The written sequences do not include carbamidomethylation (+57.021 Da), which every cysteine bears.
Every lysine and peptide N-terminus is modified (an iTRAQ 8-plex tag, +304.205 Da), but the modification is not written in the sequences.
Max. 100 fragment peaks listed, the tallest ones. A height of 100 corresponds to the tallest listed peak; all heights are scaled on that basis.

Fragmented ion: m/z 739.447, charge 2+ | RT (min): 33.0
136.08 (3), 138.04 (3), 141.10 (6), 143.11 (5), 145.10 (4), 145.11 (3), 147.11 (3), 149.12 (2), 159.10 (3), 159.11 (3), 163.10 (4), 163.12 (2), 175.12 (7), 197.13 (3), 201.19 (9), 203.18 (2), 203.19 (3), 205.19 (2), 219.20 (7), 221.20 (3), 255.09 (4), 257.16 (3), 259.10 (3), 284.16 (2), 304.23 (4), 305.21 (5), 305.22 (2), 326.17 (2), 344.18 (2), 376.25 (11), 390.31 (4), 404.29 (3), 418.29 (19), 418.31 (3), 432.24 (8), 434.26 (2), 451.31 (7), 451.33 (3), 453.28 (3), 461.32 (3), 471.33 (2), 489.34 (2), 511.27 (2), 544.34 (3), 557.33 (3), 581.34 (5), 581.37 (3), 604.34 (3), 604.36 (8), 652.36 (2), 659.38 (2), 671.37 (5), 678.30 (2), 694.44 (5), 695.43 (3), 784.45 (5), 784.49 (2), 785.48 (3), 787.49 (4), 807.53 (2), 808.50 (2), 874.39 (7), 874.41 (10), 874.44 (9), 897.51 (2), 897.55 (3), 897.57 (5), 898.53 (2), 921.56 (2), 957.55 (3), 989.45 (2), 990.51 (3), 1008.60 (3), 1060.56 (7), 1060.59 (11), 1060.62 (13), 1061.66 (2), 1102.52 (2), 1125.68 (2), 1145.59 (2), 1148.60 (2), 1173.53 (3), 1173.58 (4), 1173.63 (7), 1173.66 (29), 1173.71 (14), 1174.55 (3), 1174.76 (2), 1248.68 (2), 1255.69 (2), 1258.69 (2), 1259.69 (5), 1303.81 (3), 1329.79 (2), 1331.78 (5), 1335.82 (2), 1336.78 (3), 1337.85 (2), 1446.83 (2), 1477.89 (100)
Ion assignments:
mz,ion
175.12,y1 +R
671.37,y6
897.55,y8 +LI
1060.62,y9 +Y
418.29,b1 +L
581.37,b2 +Y
694.44,b3 +L
807.53,b4 +I
921.56,b5 +N
1008.60,b6 +S
1303.81,b9 +PVV
257.16,y2-NH3
453.28,y4-NH3
390.31,a1
Best hit: LYLINSPVVR
Estimated probability: 90%
Alternative assignments: none
Monoisotopic mass: 1476.8971 Da
Bonds covered: 7 of 9
Precursor neutral mass: 1476.879 Da
Stretches of unproven order: P7-V9

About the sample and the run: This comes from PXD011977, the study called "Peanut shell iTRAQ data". This sample is of Arachis hypogaea origin. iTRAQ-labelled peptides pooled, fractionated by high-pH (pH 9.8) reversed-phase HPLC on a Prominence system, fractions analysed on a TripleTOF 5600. Sample conditions: run type: fraction series; material: shell; extract: high-pH reversed-phase peptide fraction; itraq channels: mixed treatment conditions. The enzyme used for digestion was trypsin. MS instrument: TripleTOF 5600.